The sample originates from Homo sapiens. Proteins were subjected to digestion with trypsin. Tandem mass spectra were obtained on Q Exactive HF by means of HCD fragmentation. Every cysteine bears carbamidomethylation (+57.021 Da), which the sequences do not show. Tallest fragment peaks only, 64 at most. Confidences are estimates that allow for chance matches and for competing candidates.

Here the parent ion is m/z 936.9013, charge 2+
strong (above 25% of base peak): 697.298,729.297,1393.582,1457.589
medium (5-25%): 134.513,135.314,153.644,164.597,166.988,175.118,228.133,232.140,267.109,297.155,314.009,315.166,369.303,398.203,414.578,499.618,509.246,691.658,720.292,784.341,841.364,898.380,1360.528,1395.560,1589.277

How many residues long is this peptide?
The peptide has 21 residues.

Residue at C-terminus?
The residue is arginine (R).

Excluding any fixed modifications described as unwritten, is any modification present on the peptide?
Yes, the peptide has oxidation on M11.

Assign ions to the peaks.
175.118 y1 | 232.140 y2 | 509.246 y5 | 697.298 y7 | 784.341 y8 | 841.364 y9 | 898.380 y10 | 1360.528 y16 | 1457.589 y17 | 729.297 y17^2+ | 228.133 b2 | 315.166 b3 | 1393.582 y17-64 | 720.292 y17-18^2+ | 297.155 b3-18 | 398.203 b4-18

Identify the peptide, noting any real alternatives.
LNSTPGGGSGM(ox)GGSGMGGYGR (very strong)

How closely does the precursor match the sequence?
Error -0.5 ppm vs. calculated m/z 936.9018.

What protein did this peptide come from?
Heterogeneous nuclear ribonucleoprotein H3 (HNRNPH3, P31942), residues 267 to 287.

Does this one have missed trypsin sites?
None were missed.

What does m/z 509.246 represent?
For m/z 509.246, the assignment is y5: the last 5 residues (GGYGR), charge 1+.